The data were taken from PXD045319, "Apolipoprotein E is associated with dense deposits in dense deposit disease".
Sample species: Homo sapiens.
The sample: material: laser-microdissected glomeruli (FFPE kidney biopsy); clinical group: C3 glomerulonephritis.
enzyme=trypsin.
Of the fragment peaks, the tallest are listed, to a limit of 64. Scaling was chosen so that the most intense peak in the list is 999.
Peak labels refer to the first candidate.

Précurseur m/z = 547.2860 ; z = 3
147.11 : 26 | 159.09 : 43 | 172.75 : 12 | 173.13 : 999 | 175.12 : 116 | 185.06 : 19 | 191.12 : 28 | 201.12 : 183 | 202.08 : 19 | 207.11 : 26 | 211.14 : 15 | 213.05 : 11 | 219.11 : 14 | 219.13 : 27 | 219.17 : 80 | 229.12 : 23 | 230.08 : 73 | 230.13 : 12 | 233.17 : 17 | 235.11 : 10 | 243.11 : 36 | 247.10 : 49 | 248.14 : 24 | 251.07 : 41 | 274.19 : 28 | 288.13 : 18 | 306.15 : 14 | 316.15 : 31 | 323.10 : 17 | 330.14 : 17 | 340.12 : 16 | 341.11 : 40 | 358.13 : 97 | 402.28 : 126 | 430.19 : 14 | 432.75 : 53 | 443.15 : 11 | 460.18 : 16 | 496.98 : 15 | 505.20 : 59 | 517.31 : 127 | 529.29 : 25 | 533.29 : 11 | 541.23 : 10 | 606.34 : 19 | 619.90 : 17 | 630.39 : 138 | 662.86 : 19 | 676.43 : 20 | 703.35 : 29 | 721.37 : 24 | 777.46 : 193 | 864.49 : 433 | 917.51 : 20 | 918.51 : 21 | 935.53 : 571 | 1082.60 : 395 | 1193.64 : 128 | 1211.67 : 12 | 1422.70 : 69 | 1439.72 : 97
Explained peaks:
ion	m/z
y1	175.12
y2	274.19
y3	402.28
y4	517.31
y5	630.39
y6	777.46
y7	864.49
y7++	432.75
y8	935.53
y9	1082.60
y11++	662.86
y12	1439.72
b2	201.12
b3	316.15
b4	430.19
y8-H2O	917.51
y8-NH3	918.51
y9-NH3++	533.29
y10-NH3	1193.64
y12-NH3	1422.70
b5-NH3	541.23
a2	173.13
internal FA-CO	191.12
internal N(+0.98)N-CO	202.08
internal SF-CO	207.11
internal FA	219.11
internal LN(+0.98)	229.12
internal N(+0.98)N	230.08
internal SF	235.11
internal NQ	243.11
internal N(+0.98)NQ	358.13
internal N(+0.98)NQF	505.20
Suggested sequence: SLN(+0.98)NQFASFIDKVR [0.99]
Modifications: deamidation on N3; Chemical formula: C73H114N20O23; Calculated monoisotopic mass: 1638.8366 Da; Precursor mass error: -0.2 ppm; Share of listed intensity explained: 86%; Cleavages seen: 12 of 13; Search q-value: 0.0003; Protein match: Keratin, type II cytoskeletal 1 (KRT1, P04264)